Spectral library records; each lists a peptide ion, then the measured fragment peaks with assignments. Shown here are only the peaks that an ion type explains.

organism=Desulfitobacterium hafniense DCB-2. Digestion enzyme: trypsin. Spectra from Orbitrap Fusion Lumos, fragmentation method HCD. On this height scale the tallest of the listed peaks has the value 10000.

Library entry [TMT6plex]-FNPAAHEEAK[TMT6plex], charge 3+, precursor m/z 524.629
mz: 102.056, height: 103, label: imm E
mz: 110.072, height: 7891, label: imm H
mz: 120.082, height: 108, label: imm F
mz: 181.110, height: 560, label: int AH-CO
mz: 209.105, height: 723, label: int AH
mz: 212.105, height: 194, label: int NP
mz: 230.172, height: 2571, label: cleaved tag
mz: 239.116, height: 682, label: int HE-CO
mz: 240.137, height: 108, label: int PAA
mz: 249.101, height: 450, label: int HE-H2O
mz: 267.111, height: 1084, label: int HE
mz: 283.143, height: 122, label: int NPA
mz: 338.149, height: 334, label: int AHE
mz: 349.247, height: 440, label: a1
mz: 376.280, height: 2277, label: y1
mz: 377.243, height: 1530, label: b1
mz: 378.145, height: 352, label: int HEE-H2O
mz: 396.155, height: 237, label: int HEE
mz: 412.731, height: 134, label: y5-H2O^2
mz: 421.737, height: 1727, label: y5^2
mz: 434.242, height: 875, label: b6^2
mz: 447.318, height: 3896, label: y2
mz: 457.255, height: 199, label: y6^2
mz: 463.292, height: 640, label: a2
mz: 467.193, height: 252, label: int AHEE
mz: 491.287, height: 10000, label: b2
mz: 498.764, height: 753, label: b7^2
mz: 518.626, height: 159, label: p-H2O^3
mz: 541.301, height: 349, label: y8^2
mz: 558.351, height: 878, label: y3-H2O
mz: 560.345, height: 148, label: a3
mz: 563.286, height: 444, label: b8^2
mz: 576.361, height: 5527, label: y3
mz: 588.341, height: 1190, label: b3
mz: 631.383, height: 1953, label: a4
mz: 659.378, height: 6372, label: b4
mz: 687.395, height: 1233, label: y4-H2O
mz: 702.421, height: 2472, label: a5
mz: 705.405, height: 6982, label: y4
mz: 713.390, height: 182, label: b5-NH3
mz: 730.416, height: 9102, label: b5
mz: 839.481, height: 146, label: a6
mz: 842.465, height: 1500, label: y5
mz: 867.476, height: 249, label: b6
mz: 913.503, height: 863, label: y6
mz: 984.540, height: 170, label: y7
mz: 1081.594, height: 179, label: y8
Match probability: 99%

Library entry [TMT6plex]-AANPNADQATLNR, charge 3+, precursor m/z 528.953
mz: 101.072, height: 251, label: imm Q
mz: 112.088, height: 127, label: imm R-NH3
mz: 158.094, height: 345, label: y1-NH3
mz: 175.121, height: 1268, label: y1
mz: 184.110, height: 227, label: int NP-CO
mz: 187.073, height: 146, label: int AD
mz: 187.146, height: 306, label: int TL-CO
mz: 200.105, height: 136, label: int QA
mz: 212.105, height: 1840, label: int NP
mz: 215.141, height: 197, label: int TL
mz: 228.137, height: 147, label: int LN
mz: 230.172, height: 781, label: cleaved tag
mz: 244.095, height: 409, label: int DQ
mz: 272.138, height: 1028, label: y2-NH3
mz: 273.215, height: 484, label: a1
mz: 283.143, height: 357, label: int ANP
mz: 289.165, height: 809, label: y2
mz: 301.210, height: 1192, label: b1
mz: 315.133, height: 186, label: int ADQ
mz: 342.696, height: 218, label: y6-H2O^2
mz: 344.253, height: 557, label: a2
mz: 372.248, height: 2725, label: b2
mz: 385.221, height: 542, label: y3-NH3
mz: 398.171, height: 383, label: int PNAD
mz: 402.250, height: 884, label: y3
mz: 458.297, height: 1456, label: a3
mz: 485.289, height: 274, label: y4-H2O
mz: 486.292, height: 10000, label: b3
mz: 503.298, height: 2035, label: y4
mz: 556.326, height: 226, label: y5-H2O
mz: 557.309, height: 102, label: y5-NH3
mz: 574.336, height: 2583, label: y5
mz: 583.346, height: 160, label: b4
mz: 669.395, height: 191, label: a5
mz: 680.364, height: 135, label: b5-NH3
mz: 684.385, height: 280, label: y6-H2O
mz: 685.370, height: 1123, label: y6-NH3
mz: 697.390, height: 656, label: b5
mz: 702.395, height: 1838, label: y6
mz: 768.426, height: 213, label: b6
mz: 799.412, height: 171, label: y7-H2O
mz: 800.401, height: 164, label: y7-NH3
mz: 817.423, height: 1321, label: y7
mz: 866.428, height: 369, label: b7-NH3
mz: 870.450, height: 154, label: y8-H2O
mz: 871.442, height: 108, label: y8-NH3
mz: 883.455, height: 331, label: b7
mz: 888.460, height: 903, label: y8
mz: 1002.503, height: 211, label: y9
mz: 1003.507, height: 246, label: y9 M+1
Match probability: 99%

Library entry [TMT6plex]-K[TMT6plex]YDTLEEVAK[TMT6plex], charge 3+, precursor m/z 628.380
mz: 136.077, height: 938, label: imm Y
mz: 230.172, height: 7820, label: cleaved tag
mz: 376.279, height: 3800, label: y1
mz: 433.267, height: 10000, label: b3^2
mz: 447.317, height: 5426, label: y2
mz: 483.791, height: 2507, label: b4^2
mz: 546.386, height: 3923, label: y3
mz: 604.856, height: 1998, label: b6^2
mz: 605.357, height: 2899, label: b6^2 M+1
mz: 669.378, height: 4650, label: b7^2
mz: 675.430, height: 3594, label: y4
mz: 718.911, height: 1130, label: b8^2
mz: 804.472, height: 2341, label: y5
mz: 917.555, height: 1438, label: y6
mz: 1018.606, height: 2458, label: y7
Match probability: 99%

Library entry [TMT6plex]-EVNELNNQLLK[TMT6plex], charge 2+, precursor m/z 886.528
mz: 214.121, height: 487, label: int VN
mz: 230.172, height: 10000, label: cleaved tag
mz: 331.221, height: 1649, label: a1
mz: 359.216, height: 4841, label: b1
mz: 376.279, height: 3794, label: y1
mz: 430.289, height: 839, label: a2
mz: 458.287, height: 2100, label: b2
mz: 489.365, height: 2891, label: y2
mz: 572.329, height: 2100, label: b3
mz: 602.449, height: 2339, label: y3
mz: 701.373, height: 4861, label: b4
mz: 730.508, height: 709, label: y4
mz: 814.459, height: 2247, label: b5
mz: 844.553, height: 847, label: y5
mz: 878.016, height: 1030, label: p-NH3^2
mz: 928.501, height: 1866, label: b6
mz: 958.596, height: 1471, label: y6
mz: 1014.543, height: 538, label: a7
mz: 1042.544, height: 1957, label: b7
mz: 1071.675, height: 781, label: y7
mz: 1142.611, height: 1212, label: a8
mz: 1153.576, height: 551, label: b8-NH3
mz: 1170.604, height: 2673, label: b8
mz: 1266.667, height: 537, label: b9-NH3
mz: 1283.686, height: 1558, label: b9
Match probability: 99%

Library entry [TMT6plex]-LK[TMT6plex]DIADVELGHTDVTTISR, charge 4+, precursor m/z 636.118
mz: 102.056, height: 472, label: imm E
mz: 110.072, height: 7305, label: imm H
mz: 158.094, height: 583, label: y1-NH3
mz: 167.094, height: 911, label: int GH-CO
mz: 175.120, height: 2018, label: y1
mz: 195.089, height: 1244, label: int GH
mz: 201.125, height: 285, label: int VT
mz: 215.141, height: 275, label: int TI
mz: 217.083, height: 278, label: int TD
mz: 229.120, height: 284, label: int DI
mz: 230.172, height: 2299, label: cleaved tag
mz: 239.116, height: 410, label: int HT
mz: 245.126, height: 722, label: y2-NH3
mz: 262.153, height: 404, label: y2
mz: 315.262, height: 387, label: a1
mz: 343.257, height: 700, label: b1
mz: 375.238, height: 393, label: y3
mz: 408.277, height: 4302, label: b3^2
mz: 411.165, height: 311, label: int GHTD
mz: 464.819, height: 690, label: b4^2
mz: 465.321, height: 739, label: b4^2 M+1
mz: 473.296, height: 260, label: int K[TMT6plex]D
mz: 476.286, height: 801, label: y4
mz: 500.338, height: 790, label: b5^2
mz: 506.268, height: 989, label: y9-H2O^2
mz: 515.274, height: 411, label: y9^2
mz: 515.775, height: 414, label: y9^2 M+1
mz: 534.780, height: 380, label: y10-H2O^2
mz: 557.852, height: 10000, label: b6^2
mz: 577.335, height: 1941, label: y5
mz: 607.386, height: 2913, label: b7^2
mz: 622.689, height: 617, label: b13^3
mz: 631.866, height: 2769, label: p-NH3^4
mz: 632.117, height: 507, label: p-NH3^4 M+1
mz: 657.418, height: 272, label: int K[TMT6plex]DIA
mz: 671.908, height: 6006, label: b8^2
mz: 672.410, height: 6870, label: b8^2 M+1
mz: 676.404, height: 3201, label: y6
mz: 728.451, height: 1041, label: b9^2
mz: 728.952, height: 1566, label: b9^2 M+1
mz: 756.961, height: 2299, label: b10^2
mz: 757.463, height: 3750, label: b10^2 M+1
mz: 791.431, height: 3274, label: y7
mz: 815.546, height: 358, label: b3
mz: 874.468, height: 558, label: y8-H2O
mz: 892.480, height: 5288, label: y8
mz: 1029.539, height: 499, label: y9
mz: 1068.550, height: 460, label: y10-H2O
mz: 1086.560, height: 1171, label: y10
mz: 1342.805, height: 281, label: b8
mz: 1343.811, height: 307, label: b8 M+1
Match probability: 99%